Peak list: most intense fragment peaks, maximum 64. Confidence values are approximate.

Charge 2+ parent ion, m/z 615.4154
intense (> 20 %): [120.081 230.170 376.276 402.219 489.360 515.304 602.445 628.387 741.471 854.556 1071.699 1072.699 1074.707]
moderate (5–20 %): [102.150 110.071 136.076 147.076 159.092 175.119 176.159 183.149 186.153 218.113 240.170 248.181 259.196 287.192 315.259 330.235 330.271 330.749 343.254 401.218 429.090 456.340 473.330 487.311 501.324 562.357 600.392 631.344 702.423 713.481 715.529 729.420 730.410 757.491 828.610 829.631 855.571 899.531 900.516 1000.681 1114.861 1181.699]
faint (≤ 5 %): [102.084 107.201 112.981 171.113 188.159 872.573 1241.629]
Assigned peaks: y_1 +K(tmt) 376.276; y_2 +L 489.360; y_3 +L 602.445; y_4 +L 715.529; y_5 +L 828.610; b_1 +(tmt)-G 287.192; b_2 +D 402.219; b_3 +L 515.304; b_4 +L 628.387; b_5 +L 741.471; b_6 +L 854.556; a_1 259.196; a_3 487.311; a_4 600.392; a_5 713.481; tag ion 230.170
Peptide matches:
  (tmt)-GDLLLLK(tmt)	0.99
Calculated mass: 1228.8161 Da
Precursor mass error: +0.2 ppm
Bonds covered: 6 of 6
From protein: General transcription factor 3C polypeptide 2 (Gtf3c2, A0A8I6A405)
Species: Rattus norvegicus
Observed mass: 1228.816 Da

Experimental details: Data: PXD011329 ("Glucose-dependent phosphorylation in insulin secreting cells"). Derived from Rattus norvegicus. Conditions of this sample: strain: INS-1E; material: cell lysate; medium: Krebs-Ringer bicarbonate HEPES buffer; multiplexed conditions: high glucose 16.7 mM and low glucose 2.5 mM at 5, 30 and 60 min. Proteins were cut into peptides with trypsin. The data come from LTQ Orbitrap Elite.